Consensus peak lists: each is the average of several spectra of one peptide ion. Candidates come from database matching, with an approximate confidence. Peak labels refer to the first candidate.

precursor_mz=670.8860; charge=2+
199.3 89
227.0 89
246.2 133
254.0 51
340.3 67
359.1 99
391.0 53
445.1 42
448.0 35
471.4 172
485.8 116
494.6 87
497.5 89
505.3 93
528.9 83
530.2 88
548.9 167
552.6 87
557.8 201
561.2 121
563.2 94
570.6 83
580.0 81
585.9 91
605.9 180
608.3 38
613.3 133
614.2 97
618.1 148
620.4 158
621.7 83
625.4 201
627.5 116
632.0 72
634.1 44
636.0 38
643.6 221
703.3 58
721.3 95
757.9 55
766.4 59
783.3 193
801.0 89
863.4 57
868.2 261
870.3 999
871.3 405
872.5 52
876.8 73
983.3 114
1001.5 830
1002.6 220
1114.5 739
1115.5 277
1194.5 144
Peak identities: 246.2 y2 +VK | 359.1 y3 +I | 620.4 y5 +FN | 783.3 y6 +Y | 870.3 y7 +S | 1001.5 y8 +M | 1114.5 y9 +I | 557.8 y9++ | 227.0 b2 +LL | 340.3 b3 +I | 471.4 b4 +M | 721.3 b6 +SY | 868.2 b7 +F | 1194.5 b10 +NIV | 766.4 y6-NH3 | 983.3 y8-H2O | 703.3 b6-H2O | 871.3 y7 isotope | 1002.6 y8 isotope | 1115.5 y9 isotope
Peptide: LLIMSYFNIVK (0.99)
Modified residues: none
Theoretical neutral mass: 1339.7574 Da
Share of listed intensity explained: 62%
From protein: Vacuolar protein sorting-associated protein 1 (vps1, Q9URZ5)
Taxon: Schizosaccharomyces pombe

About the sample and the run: Source organism: Schizosaccharomyces pombe. Fragmentation: CID. MS2 resolution: low (0.5 m/z tolerance).